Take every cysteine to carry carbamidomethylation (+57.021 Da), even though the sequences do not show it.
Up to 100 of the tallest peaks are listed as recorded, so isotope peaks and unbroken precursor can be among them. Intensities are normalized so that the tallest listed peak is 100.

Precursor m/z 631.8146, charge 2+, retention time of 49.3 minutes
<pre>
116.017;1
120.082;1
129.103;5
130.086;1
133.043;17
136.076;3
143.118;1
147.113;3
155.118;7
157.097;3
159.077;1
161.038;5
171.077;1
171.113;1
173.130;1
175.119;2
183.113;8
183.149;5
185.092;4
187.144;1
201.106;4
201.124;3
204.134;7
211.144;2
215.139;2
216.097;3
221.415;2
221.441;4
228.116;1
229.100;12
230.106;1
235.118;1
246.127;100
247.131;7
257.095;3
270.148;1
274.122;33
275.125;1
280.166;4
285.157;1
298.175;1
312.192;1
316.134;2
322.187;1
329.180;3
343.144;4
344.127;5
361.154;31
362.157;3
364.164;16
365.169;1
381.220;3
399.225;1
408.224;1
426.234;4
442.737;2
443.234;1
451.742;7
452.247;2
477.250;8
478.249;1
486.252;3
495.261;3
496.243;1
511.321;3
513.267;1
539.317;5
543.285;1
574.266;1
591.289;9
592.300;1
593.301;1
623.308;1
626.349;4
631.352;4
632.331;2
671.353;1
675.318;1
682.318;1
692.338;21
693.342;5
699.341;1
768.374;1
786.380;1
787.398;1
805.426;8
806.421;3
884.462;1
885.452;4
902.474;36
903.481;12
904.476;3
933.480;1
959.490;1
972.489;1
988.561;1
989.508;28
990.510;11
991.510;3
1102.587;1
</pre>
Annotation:
147.11,y1 +K
204.13,y2 +G
364.16,y3 +C
477.25,y4 +L
591.29,y5 +N
692.34,y6 +T
805.43,y7 +L
902.47,y8 +P
451.74,y8 2+
989.51,y9 +S
495.26,y9 2+
1102.59,y10 +L
274.12,b2 +CL
361.15,b3 +S
786.38,b7
129.10,y1-H2O
130.09,y1-NH3
574.27,y5-NH3
675.32,y6-NH3
884.46,y8-H2O
885.45,y8-NH3
442.74,y8-H2O 2+
972.49,y9-NH3
486.25,y9-H2O 2+
543.29,y10-NH3 2+
343.14,b3-H2O
768.37,b7-H2O
133.04,a1
246.13,a2
157.10,SP-CO internal
173.13,LS-CO internal
183.11,LS-H2O internal
183.15,PL-CO internal
185.09,SP internal
187.14,LT-CO internal
201.12,LS internal
211.14,PL internal
215.14,LT internal
216.10,TN internal
280.17,LSP-H2O internal
298.18,LSP internal
312.19,PLT internal
329.18,LTN internal
399.23,SPLT internal
426.23,PLTN internal
539.32,PLTNL internal
247.13,a2 iso1
275.13,b2 iso1
362.16,b3 iso1
365.17,y3 iso1
443.23,y8-H2O 2+ iso1
452.25,y8 2+ iso1
478.25,y4 iso1
693.34,y6 iso1
903.48,y8 iso1
904.48,y8 iso2
990.51,y9 iso1
991.51,y9 iso2
Candidate: CLSPLTNLCGK (prob. 0.99)
Modified residues: only the fixed ones
Intensity explained: 83%
Bonds covered: 10 of 10
Stretches of unproven order: none

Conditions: Organism(s): Homo sapiens. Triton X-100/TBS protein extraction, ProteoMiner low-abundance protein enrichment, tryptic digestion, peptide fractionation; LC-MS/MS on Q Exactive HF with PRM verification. Fragmentation | HCD.